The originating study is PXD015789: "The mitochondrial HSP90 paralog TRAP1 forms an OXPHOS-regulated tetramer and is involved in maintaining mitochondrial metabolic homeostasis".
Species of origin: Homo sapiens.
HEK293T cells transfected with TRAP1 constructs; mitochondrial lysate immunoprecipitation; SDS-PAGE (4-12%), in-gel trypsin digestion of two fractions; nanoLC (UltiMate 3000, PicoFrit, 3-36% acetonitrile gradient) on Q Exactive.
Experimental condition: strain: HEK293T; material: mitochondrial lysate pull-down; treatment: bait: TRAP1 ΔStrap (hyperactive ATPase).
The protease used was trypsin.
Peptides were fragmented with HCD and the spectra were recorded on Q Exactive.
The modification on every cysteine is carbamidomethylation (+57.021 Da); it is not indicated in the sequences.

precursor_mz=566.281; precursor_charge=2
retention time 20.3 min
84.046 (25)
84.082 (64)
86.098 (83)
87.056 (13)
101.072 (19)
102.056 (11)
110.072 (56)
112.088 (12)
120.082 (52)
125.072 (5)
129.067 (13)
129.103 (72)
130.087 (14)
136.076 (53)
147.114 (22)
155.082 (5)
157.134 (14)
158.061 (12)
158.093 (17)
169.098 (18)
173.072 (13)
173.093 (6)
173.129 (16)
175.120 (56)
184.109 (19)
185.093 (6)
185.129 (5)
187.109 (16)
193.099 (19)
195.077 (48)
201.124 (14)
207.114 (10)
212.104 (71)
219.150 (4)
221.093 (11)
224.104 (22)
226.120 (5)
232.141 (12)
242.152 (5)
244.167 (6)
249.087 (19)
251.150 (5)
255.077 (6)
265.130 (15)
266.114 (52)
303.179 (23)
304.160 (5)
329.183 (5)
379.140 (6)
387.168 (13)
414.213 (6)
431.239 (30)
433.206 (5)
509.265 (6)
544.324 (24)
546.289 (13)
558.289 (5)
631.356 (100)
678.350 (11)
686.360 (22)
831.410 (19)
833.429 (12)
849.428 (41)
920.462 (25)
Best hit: NPAW[Dioxidation]SLQAGR (prob. 90%)
Modified residues: dioxidation on W4; Formula: C48H74N16O16; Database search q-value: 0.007; Protein match: Heat shock protein 75 kDa, mitochondrial (TRAP1, Q12931)
Fragment ions: y6 = 631.356, immonium L/I = 86.098, b2 = 212.104, y1 = 175.120, b3-NH3 = 266.114, b2-NH3 = 195.077, y7 = 849.428, y4 = 431.239, y8 = 920.462, immonium Q-NH3 = 84.046, y5 = 544.324, y3 = 303.179, y7-H2O = 831.410, immonium Q = 101.072, a2 = 184.109, internal PA = 169.098, y1-NH3 = 158.093, internal SL-CO = 173.129, b3-H2O = 265.130, internal SL = 201.124, a1 = 87.056, internal AG = 129.067, internal PAW[Dioxidation] = 387.168, y2 = 232.141, immonium R-NH3 = 112.088, y9^2 = 509.265, y4-NH3 = 414.213, internal LQ = 242.152, internal SLQ = 329.183